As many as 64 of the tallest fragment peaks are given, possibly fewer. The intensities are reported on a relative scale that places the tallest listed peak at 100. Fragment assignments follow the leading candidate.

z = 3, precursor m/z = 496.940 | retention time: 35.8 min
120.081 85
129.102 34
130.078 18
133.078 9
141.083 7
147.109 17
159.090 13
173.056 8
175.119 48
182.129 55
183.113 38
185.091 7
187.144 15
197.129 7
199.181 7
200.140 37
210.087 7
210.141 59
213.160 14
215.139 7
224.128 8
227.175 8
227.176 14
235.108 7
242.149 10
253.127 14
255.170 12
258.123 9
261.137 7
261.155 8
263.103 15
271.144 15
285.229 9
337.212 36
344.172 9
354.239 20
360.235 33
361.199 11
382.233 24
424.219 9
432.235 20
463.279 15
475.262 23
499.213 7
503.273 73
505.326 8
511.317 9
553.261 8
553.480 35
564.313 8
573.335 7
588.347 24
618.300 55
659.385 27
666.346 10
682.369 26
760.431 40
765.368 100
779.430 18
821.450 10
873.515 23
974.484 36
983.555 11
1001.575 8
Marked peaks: y_1 +R (175.119), y_3 +GK (360.235), y_4 +D (475.262), y_5 +I (588.347), y_6 +A (659.385), y_7 +T (760.431), y_8 +L (873.515), y_9 +Q (1001.575), b_2 +DG (173.056), y_9-H2O (983.555)
Proposed peptide: DGTTLQLTAIDGKR (confidence 0.99)
Formula: C62H109N19O23
Share of listed intensity explained: 18%
Backbone bonds with an ion: 9 of 13
Order taken from the database: D1-G2, T3-L5, G12-K13
Looks chimeric with: QVFDAAWR (2+), giving y_2 (361.199), y_3 (432.235), y_4 (503.273), y_5 (618.300), y_6 (765.368)

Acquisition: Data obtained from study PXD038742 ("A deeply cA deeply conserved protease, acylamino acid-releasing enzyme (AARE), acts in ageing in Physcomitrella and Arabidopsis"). The peptides result from digestion with trypsin. Measurements were performed with Q Exactive as the instrument.